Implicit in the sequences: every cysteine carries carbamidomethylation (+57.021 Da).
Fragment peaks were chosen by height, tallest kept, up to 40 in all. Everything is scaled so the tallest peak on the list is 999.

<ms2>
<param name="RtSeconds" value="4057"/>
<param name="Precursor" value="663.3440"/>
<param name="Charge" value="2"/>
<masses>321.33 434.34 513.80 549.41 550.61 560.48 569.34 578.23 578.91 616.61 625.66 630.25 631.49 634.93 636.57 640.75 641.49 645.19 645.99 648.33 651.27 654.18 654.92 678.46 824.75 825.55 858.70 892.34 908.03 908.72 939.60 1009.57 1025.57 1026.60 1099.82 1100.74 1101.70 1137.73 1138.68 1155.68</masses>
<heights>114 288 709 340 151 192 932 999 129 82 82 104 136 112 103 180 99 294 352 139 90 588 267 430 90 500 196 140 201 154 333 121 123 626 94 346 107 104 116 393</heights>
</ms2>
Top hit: GIESNFEDLK[Label:13C(6)15N(2)]R[Label:13C(6)15N(4)] (confident, 99%)
Modifications: a heavy SILAC label on K10 and a heavy SILAC label on R11 | Theoretical neutral mass: 1324.6742 Da | Share of listed intensity explained: 58% | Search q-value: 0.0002 | Protein's organism: Staphylococcus aureus | Residues whose order the peaks leave open: K10-R11
Labelled peaks: y(2) = 321.33; y(3) = 434.34; y(4) = 549.41; y(5) = 678.46; y(6) = 825.55; y(7) = 939.60; y(8) = 1026.60; y(8)²⁺ = 513.80; y(9) = 1155.68; y(9)²⁺ = 578.23; y(10)²⁺ = 634.93; b(6) = 648.33; b(8) = 892.34; y(8)-NH3 = 1009.57; y(9)-NH3 = 1138.68; prec-H2O²⁺ = 654.18; y(4) M+1 = 550.61

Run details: In terms of species, the sample is from Staphylococcus aureus subsp. aureus str. Newman. The enzyme used for digestion was trypsin. The fragments were produced by CID. Fragments were measured at unit resolution, so match them within 0.5 m/z.